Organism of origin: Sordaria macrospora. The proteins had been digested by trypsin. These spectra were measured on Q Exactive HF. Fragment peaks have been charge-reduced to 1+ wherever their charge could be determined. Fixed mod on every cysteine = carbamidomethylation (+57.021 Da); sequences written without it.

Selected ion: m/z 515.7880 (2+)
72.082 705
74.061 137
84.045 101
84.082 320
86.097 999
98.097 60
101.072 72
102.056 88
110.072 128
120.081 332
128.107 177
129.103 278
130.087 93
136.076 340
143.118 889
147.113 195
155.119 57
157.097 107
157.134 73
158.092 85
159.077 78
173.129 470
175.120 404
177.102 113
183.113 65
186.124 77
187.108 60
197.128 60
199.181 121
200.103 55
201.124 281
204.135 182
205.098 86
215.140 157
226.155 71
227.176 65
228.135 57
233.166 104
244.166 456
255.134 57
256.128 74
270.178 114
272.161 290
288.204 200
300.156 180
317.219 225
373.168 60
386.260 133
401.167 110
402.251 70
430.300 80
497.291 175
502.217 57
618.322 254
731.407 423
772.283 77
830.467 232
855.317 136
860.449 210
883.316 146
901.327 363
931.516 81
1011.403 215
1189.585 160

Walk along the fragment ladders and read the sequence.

A neutral mass of 1029.561 Da follows from the precursor at m/z 515.7880 with charge 2+.

The y series goes from the C-terminus, and its starting value is water plus a proton (19.018):
y1 147.113: +128.095 = K
y2 204.135: +57.022 = G
y3 317.219: +113.084 = L/I
y4 430.300: +113.081 = L/I
y 830.467: +400.167 = an unresolved gap
y 931.516: +101.049 = T
Remainder from the last y ion to MH+: 99.05 = V

b ladder from the N-terminus, baseline proton = 1.007:
b2 201.124: +200.117 = a gap that could be L/I + S, or T + V
b4 373.168: +172.044 = a gap that could be D + G

Given the precursor mass, the b ion at 373.168 and the y ion at 430.300 break bonds that are 228.11 apart: a gap that could be D + L/I, or E + V, or M + P

These steps get as far as VT[172.044][228.11]LLGK, leaving the gaps open. L = Leu or Ile.

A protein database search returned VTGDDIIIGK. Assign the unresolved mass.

172.044 Da is GD, whose residues add up to 172.048.
228.11 Da is DI, whose residues add up to 228.111.
The whole peptide comes to 1029.571 Da, against 1029.561 measured.

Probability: 0.90
Matched peaks:
m/z 72.082: imm V
m/z 74.061: imm T
m/z 84.082: imm K-NH3
m/z 86.097: imm L/I
m/z 129.103: y1-H2O+
m/z 130.087: y1-NH3+
m/z 147.113: y1+
m/z 173.129: a2+
m/z 183.113: b2-H2O+
m/z 186.124: y2-H2O+
m/z 187.108: y2-NH3+
m/z 201.124: b2+
m/z 204.135: y2+
m/z 317.219: y3+
m/z 373.168: b4+
m/z 401.167: int(GDDI)
m/z 430.300: y4+
m/z 830.467: y8+
m/z 931.516: y9+